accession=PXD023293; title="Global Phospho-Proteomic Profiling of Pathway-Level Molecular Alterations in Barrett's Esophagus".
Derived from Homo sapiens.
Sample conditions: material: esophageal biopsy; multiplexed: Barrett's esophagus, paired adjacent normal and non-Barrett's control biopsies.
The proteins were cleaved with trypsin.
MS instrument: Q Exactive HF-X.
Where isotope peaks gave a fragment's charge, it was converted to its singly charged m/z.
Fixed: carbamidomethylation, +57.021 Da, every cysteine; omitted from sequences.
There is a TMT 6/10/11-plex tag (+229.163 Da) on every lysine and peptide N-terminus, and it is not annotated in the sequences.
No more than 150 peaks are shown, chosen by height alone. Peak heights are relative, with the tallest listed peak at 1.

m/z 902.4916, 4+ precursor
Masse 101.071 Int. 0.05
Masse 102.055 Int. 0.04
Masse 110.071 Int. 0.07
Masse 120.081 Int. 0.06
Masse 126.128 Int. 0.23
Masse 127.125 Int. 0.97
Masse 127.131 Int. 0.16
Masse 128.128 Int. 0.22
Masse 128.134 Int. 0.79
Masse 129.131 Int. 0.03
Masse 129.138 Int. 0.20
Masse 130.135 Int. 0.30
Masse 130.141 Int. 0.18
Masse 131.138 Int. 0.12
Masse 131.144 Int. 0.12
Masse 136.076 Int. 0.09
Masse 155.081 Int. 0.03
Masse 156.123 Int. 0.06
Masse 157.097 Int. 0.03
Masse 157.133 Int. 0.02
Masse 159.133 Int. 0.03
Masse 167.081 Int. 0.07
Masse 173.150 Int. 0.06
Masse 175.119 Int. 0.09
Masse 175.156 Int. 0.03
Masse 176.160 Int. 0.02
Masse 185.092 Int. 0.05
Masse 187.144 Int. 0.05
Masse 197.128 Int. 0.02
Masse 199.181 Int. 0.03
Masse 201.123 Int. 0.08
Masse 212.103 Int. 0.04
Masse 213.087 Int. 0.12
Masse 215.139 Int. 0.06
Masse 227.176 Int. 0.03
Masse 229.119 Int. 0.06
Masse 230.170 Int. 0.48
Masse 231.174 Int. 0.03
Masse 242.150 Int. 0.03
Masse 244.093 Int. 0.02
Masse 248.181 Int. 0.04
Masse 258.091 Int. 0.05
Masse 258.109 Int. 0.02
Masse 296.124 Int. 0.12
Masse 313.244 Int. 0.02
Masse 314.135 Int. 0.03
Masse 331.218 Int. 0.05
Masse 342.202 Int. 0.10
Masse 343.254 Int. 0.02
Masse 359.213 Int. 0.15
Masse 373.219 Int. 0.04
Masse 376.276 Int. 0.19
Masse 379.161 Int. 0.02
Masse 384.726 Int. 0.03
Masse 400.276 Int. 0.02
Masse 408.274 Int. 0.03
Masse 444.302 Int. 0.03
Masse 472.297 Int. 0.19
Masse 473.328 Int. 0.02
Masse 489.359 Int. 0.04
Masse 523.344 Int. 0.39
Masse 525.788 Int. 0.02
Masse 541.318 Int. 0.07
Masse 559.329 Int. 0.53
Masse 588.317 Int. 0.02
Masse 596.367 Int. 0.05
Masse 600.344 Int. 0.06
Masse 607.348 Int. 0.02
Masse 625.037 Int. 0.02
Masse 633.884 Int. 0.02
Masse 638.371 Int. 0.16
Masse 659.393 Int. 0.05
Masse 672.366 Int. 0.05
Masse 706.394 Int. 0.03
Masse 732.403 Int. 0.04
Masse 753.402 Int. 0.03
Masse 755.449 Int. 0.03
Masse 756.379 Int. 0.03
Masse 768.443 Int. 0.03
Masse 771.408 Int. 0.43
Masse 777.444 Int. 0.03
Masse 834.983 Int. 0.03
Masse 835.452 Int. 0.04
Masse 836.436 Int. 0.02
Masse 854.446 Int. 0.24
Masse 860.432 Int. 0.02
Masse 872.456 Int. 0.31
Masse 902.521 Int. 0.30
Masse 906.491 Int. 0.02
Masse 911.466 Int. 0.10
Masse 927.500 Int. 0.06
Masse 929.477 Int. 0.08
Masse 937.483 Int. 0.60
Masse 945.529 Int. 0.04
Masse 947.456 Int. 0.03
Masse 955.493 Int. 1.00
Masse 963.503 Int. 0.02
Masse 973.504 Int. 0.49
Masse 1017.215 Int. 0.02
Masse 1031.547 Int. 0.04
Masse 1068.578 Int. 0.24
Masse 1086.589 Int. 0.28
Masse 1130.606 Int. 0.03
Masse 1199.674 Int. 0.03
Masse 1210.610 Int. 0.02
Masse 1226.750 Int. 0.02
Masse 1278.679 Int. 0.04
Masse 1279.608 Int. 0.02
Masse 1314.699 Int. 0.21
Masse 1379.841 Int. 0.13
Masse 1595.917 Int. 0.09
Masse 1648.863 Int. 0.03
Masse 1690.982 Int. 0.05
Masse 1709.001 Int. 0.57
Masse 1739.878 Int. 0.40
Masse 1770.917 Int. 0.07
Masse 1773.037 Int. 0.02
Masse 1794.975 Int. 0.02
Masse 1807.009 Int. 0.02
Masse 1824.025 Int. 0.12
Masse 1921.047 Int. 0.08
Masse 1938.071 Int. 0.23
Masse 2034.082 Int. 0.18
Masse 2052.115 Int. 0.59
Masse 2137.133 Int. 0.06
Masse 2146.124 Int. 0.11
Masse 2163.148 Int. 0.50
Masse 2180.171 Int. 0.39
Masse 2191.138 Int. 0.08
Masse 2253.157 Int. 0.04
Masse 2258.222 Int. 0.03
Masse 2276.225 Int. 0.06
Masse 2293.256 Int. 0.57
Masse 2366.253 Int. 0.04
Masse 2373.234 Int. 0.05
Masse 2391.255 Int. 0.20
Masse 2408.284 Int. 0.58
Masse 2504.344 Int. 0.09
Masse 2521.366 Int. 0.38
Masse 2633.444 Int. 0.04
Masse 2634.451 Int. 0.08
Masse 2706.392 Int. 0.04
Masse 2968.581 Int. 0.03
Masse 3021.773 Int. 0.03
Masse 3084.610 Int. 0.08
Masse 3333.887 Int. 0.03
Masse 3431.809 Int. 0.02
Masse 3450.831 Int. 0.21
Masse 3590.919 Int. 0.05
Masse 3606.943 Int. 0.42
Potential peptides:
#1 EISPDTTLLDLQNNDISELRKDDFK: confident
Theoretical neutral mass: 3605.9397 Da | Error: -0.7 ppm | Bonds covered: 21 of 24
Annotation: 101.07: imm. Q | 102.06: imm. E | 120.08: imm. F | 126.13: reporter ion | 127.13: reporter ion | 127.13: reporter ion | 128.13: reporter ion | 128.13: reporter ion | 129.13: reporter ion | 129.14: reporter ion | 130.14: reporter ion | 130.14: reporter ion | 131.14: reporter ion | 131.14: reporter ion | 157.10: int(SP-CO) | 167.08: int(SP-H2O) | 185.09: int(SP) | 187.14: int(TL-CO) | 197.13: int(TL-H2O) | 199.18: int(LL-CO) | 201.12: int(IS) | 213.09: int(PD) | 215.14: int(TL) | 227.18: int(LL) | 229.12: int(LD) | 230.17: intact tag | 231.17: intact tag M+1 | 242.15: int(LQ) | 296.12: int(PDT-H2O) | 314.14: int(PDT) | 331.22: a1 | 342.20: int(LLD) | 359.21: b1 | 376.28: y1 | 444.30: a2 | 472.30: b2 | 523.34: y2 | 541.32: b3-H2O | 559.33: b3 | 588.32: int(KDD) | 633.88: y6++ | 638.37: y3 | 753.40: y4 | 771.41: b5 | 854.45: b6-H2O | 872.46: b6 | 955.49: b7-H2O | 973.50: b7 | 1068.58: b8-H2O | 1086.59: b8 | 1199.67: b9 | 1314.70: b10 | 1379.84: y7 | 1595.92: y9 | 1690.98: y10-H2O | 1709.00: y10 | 1807.01: y11-NH3 | 1824.03: y11 | 1921.05: y12-NH3 | 1938.07: y12 | 2052.12: y13 | 2163.15: y14-NH3 | 2180.17: y14 | 2276.23: y15-NH3 | 2293.26: y15 | 2391.26: y16-NH3 | 2408.28: y16 | 2504.34: y17-NH3 | 2521.37: y17 | 2634.45: y18 | 3084.61: b23 | 3606.94: p